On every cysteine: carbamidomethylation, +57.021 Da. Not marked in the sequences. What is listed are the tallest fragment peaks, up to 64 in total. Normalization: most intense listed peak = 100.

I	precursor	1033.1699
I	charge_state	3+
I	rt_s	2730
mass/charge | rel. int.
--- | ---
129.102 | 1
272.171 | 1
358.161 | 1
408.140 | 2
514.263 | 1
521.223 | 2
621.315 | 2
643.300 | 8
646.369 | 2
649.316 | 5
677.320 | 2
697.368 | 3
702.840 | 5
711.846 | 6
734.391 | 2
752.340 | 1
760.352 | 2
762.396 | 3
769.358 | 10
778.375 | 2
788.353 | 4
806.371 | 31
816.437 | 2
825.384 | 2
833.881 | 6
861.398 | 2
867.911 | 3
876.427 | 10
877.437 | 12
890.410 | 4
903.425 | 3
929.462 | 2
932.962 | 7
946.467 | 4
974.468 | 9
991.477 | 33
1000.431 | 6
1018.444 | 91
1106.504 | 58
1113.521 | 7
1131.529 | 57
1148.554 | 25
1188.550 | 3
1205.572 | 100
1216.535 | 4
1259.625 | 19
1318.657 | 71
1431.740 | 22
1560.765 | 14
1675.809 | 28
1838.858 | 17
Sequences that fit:
  EVREEYPDIKYDELIVDNACMQLVR (confidence 99%)
Error: -0.6 ppm
Bonds covered: 16 of 24
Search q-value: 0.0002
Neutral mass: 3096.488 Da
Order not shown by the fragments: E1-E4, A19-C20, M21-R25
Assignments:
internal DEL 358.161
internal YDE 408.140
b4 514.263
internal YDEL 521.223
b10-H2O++ 621.315
b5 643.300
y5 646.369
b11-H2O++ 702.840
b11++ 711.846
b12-H2O++ 760.352
b12++ 769.358
a6 778.375
b6-H2O 788.353
b6 806.371
b13++ 833.881
y7 877.437
b7 903.425
y8 991.477
b8-H2O 1000.431
b8 1018.444
y9 1106.504
b9-H2O 1113.521
b9 1131.529
y10-NH3 1188.550
y10 1205.572
b10 1259.625
y11 1318.657
y12 1431.740
y14 1675.809
y15 1838.858

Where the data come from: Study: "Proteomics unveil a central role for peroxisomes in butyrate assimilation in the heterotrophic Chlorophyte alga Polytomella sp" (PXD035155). The sample is from Polytomella sp. SAG 198.80. Sample conditions: strain: SAG 198.80; material: cells; medium: HBP medium with butyrate (1 gC/L); time: exponential growth phase. Proteins were cut into peptides with trypsin. Data were collected on Q Exactive HF.